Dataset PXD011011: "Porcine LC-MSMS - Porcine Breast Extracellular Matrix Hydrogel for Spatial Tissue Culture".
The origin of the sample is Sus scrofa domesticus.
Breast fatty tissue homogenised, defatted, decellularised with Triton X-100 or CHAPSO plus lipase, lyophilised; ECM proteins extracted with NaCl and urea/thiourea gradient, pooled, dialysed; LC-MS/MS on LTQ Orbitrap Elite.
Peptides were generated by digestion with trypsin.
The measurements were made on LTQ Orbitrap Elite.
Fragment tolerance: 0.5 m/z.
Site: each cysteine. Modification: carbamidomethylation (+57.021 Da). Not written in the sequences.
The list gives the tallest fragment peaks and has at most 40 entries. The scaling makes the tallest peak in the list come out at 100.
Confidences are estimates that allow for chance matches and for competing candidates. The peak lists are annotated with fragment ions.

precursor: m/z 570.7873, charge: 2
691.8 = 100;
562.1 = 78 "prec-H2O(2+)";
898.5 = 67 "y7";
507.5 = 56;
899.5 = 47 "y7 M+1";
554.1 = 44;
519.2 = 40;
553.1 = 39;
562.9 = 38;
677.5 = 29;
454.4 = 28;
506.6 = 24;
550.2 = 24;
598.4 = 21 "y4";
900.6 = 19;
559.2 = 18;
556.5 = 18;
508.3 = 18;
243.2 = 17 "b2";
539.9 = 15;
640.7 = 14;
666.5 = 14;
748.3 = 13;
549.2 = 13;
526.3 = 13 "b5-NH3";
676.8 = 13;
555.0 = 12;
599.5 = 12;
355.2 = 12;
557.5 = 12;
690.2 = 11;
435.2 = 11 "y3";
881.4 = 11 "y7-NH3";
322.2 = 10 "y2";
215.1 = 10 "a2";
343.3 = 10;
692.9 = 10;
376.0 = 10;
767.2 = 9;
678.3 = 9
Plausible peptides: {"IEGNEYIFR": "50%", "LEGNEYIFR": "50%"}